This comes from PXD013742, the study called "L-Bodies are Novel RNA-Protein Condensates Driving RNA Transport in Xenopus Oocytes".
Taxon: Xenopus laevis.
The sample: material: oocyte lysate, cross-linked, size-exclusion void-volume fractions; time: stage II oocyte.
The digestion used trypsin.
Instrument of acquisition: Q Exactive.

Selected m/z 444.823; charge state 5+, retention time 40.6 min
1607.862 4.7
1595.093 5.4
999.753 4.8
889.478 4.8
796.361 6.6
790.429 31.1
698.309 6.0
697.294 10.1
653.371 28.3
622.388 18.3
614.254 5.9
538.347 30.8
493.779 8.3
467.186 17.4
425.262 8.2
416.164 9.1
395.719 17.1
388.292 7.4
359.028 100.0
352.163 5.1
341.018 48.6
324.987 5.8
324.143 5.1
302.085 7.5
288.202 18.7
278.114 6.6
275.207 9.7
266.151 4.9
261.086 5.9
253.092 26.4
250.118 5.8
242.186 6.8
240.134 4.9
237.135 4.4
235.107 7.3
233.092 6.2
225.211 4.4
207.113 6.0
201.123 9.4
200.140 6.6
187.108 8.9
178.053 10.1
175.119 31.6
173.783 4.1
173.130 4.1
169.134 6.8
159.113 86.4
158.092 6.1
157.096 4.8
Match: SVDVHDFTVM(ox)SPVHDIHIR - 90%
Elemental formula: C97H150N28O30S; Monoisotopic mass: 2219.0793 Da; Cleavages seen: 8 of 18; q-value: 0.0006; Measured neutral mass: 2219.079 Da; Order taken from the database: S1-V2, D3-S11, P12-V13
Fragment annotation:
y_1 175.119
y_2 288.202
y_3 425.262
y_4 538.347
y_5 653.371
y_6 790.429
y_6^2 395.719
y_8^2 493.779
b_2 187.108
y_1-NH3 158.092
a_2 159.113
internal DVH 352.163
internal DVHD 467.186